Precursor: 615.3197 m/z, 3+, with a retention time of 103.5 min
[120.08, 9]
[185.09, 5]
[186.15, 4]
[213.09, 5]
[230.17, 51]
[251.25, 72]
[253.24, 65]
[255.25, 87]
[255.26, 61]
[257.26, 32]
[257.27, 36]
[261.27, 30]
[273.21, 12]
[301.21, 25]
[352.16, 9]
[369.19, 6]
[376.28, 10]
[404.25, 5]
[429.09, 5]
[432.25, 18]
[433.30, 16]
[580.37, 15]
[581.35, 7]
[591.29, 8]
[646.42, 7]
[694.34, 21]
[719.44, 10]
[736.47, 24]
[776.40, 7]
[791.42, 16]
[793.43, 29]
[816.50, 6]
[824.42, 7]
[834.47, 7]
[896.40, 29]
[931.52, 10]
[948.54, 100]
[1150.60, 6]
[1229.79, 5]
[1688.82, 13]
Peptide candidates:
  [TMT6plex]-AMFDSDPDRFGK[TMT6plex], almost certain
Modified residues: a TMT 6/10/11-plex tag on the N-terminus and a TMT 6/10/11-plex tag on K12
Calculated mass: 1842.9340 Da
Cleavages seen: 8 of 11
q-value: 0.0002
Taxon: Cyprinodon variegatus
Identified fragments: y1+ (376.28) | y2+ (433.30) | y3+ (580.37) | y4+ (736.47) | y6+ (948.54) | y8+ (1150.60) | b1+ (301.21) | b2+ (432.25) | b4+ (694.34) | b6+ (896.40) | y4-NH3+ (719.44) | y5-NH3+ (834.47) | y6-NH3+ (931.52) | a1+ (273.21) | a2+ (404.25) | internal PDR (369.19) | Imm-F (120.08) | intact tag (230.17)

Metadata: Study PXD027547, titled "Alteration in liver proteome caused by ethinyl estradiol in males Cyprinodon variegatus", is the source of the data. Sample from Cyprinodon variegatus. Protease: trypsin. The mass spectrometer used for acquisition was LTQ Orbitrap Elite.